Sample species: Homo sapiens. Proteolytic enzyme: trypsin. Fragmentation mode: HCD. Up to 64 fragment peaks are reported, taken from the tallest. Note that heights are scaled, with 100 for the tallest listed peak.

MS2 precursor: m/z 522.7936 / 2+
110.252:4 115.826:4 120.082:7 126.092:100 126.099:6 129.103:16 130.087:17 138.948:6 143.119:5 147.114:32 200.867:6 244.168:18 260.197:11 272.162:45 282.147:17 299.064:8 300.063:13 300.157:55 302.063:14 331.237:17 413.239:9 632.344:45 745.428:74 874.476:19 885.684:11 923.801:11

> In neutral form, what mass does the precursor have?
(m/z − 1.00728) × 2 = 1043.573 Da.

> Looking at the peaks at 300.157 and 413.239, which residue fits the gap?
Delta = 113.082; match: leucine or isoleucine (L/I) (residue mass 113.084).

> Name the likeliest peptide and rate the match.
(+42.01)-KEIWDALK (prob. 0.99)

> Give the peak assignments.
y(1)-H2O 129.103
y(1)-NH3 130.087
a(1) 143.119
y(1) 147.114
y(2) 260.197
a(2) 272.162
b(2)-H2O 282.147
b(2) 300.157
y(3) 331.237
b(3) 413.239
y(5) 632.344
y(6) 745.428
y(7) 874.476

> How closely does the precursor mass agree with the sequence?
Theoretical m/z 522.7898; mass error +7.2 ppm.